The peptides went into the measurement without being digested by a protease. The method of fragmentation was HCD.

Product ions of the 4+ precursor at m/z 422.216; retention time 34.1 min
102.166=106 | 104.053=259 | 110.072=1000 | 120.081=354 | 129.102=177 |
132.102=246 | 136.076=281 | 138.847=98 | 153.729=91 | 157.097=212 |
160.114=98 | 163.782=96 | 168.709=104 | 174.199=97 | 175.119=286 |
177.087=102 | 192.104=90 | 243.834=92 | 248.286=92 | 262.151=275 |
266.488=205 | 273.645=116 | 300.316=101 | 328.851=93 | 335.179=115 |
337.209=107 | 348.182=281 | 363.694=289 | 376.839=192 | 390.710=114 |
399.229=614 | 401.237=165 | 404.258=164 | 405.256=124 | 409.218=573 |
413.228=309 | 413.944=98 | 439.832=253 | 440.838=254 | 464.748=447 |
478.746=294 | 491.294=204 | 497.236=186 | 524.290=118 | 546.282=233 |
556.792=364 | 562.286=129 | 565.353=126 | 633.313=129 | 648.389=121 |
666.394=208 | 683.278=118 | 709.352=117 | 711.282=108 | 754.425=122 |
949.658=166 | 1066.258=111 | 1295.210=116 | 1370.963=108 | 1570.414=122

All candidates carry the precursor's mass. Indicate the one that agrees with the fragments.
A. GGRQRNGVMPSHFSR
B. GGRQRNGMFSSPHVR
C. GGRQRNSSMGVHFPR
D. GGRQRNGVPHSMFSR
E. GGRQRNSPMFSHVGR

It's A: GGRQRNGVMPSHFSR. The counts of b and y ions that match are 10 for A, 3 for B, 2 for C, 6 for D and 2 for E.

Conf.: very high, 99%
Fragment ions: 104.053 is imm M, 110.072 is imm H, 120.081 is imm F, 175.119 is y1, 262.151 is y2, 273.645 is y4^2+, 335.179 is b6^2+, 363.694 is b7^2+, 409.218 is y3, 413.228 is b8^2+, 478.746 is b9^2+, 546.282 is y4, 562.286 is b11-NH3^2+, 633.313 is y5, 709.352 is b7-NH3